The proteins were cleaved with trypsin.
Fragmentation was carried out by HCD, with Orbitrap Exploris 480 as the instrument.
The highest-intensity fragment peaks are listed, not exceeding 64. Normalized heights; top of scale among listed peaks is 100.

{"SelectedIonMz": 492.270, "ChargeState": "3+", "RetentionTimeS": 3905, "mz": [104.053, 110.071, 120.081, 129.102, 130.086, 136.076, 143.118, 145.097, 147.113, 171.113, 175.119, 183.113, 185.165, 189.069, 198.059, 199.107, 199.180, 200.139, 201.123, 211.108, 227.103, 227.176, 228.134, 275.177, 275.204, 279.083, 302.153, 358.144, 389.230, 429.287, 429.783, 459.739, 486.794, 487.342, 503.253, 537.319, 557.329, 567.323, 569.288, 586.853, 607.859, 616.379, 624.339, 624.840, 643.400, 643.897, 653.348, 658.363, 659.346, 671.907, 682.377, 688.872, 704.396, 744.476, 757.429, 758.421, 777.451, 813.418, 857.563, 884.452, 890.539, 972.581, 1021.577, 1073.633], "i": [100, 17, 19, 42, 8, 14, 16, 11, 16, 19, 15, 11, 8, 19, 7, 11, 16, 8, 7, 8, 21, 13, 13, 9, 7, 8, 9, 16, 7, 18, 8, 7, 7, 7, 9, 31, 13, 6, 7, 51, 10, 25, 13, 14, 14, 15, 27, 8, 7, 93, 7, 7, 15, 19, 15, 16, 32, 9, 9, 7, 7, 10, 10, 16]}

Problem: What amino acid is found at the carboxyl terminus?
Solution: Lysine (K).

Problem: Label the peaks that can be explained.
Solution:
- y1 +K, 147.113
- y6, 777.451
- y6(2+), 389.230
- y7 +L, 890.539
- y8 +M, 1021.577
- y10(2+) +PE, 624.339
- b2 +IN, 228.134
- y1-H2O, 129.102
- y1-NH3, 130.086
- b2-NH3, 211.108
- a2, 200.139
- internal PEM, 358.144
- internal PYLE, 503.253
- imm. M, 104.053
- imm. Y, 136.076
- y10(2+) iso1, 624.840

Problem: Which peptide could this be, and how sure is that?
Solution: INPEMLPYLEKK
Confidence: secure, 99%
Other candidates: none in contention
Probable co-eluting peptide: MGIVTDIKEALRK [z=3] - b2 189.069, b3 302.153, y5 616.379, y6 744.476, y7 857.563, y8 972.581, y9 1073.633